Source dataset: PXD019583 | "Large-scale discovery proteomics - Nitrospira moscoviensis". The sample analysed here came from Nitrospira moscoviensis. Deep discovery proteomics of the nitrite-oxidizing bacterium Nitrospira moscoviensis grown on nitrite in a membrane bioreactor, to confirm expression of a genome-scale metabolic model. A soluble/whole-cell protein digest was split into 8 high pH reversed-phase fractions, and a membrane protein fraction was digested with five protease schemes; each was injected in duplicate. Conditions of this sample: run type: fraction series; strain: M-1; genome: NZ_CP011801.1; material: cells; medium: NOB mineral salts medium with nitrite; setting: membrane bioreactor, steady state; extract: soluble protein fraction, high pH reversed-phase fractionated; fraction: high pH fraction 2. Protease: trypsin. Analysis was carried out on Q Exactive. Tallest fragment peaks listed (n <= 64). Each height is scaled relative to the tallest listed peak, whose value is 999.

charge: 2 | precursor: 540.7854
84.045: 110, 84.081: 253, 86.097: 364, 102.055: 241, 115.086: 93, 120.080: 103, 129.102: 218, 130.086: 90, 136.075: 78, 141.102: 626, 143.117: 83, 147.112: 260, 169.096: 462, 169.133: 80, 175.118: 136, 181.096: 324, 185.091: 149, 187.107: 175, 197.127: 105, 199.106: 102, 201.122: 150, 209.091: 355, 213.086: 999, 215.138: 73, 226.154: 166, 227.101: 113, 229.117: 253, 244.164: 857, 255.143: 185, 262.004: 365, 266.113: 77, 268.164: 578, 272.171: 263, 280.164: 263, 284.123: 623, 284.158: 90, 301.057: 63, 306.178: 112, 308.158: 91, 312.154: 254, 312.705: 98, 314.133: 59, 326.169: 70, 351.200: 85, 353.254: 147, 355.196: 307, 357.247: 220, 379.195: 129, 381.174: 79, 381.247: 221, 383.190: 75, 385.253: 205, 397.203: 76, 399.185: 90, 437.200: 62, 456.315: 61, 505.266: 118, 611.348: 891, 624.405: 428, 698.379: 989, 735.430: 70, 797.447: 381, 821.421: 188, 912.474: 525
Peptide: APDVSPEIPR
Confidence: confident, 99%
Other possibilities: n/a
Modified residues: none
Chemical formula: C47H77N13O16
Precursor mass error: -4.5 ppm
Matched intensity: 46%
From protein: Glutamate synthase [NADPH] large chain (gltB, A0A0K2GHL8)
Precursor neutral mass: 1079.556 Da
Peak assignments: 698.379 y6, 611.348 y5, 141.102 a2, 284.123 b3, 912.474 y8, 169.096 b2, 797.447 y7, 86.097 immonium L/I, 355.196 a4, 272.171 y2, 312.154 internal PDV, 102.055 immonium E, 385.253 y3, 255.143 y2-NH3, 175.118 y1, 505.266 y9²⁺, 306.178 y5²⁺, 84.045 immonium E-H2O, 399.185 internal PDVS, 284.158 internal VSP, 266.113 b3-H2O, 383.190 b4, 314.133 internal SPE
Probable co-eluting peptide: EPVEPAVLPK, charge 2, m/z 539.81; its peaks: 147.112 y1, 227.101 b2, 244.164 y2, 326.169 b3, 357.247 y3, 456.315 y4, 624.405 y6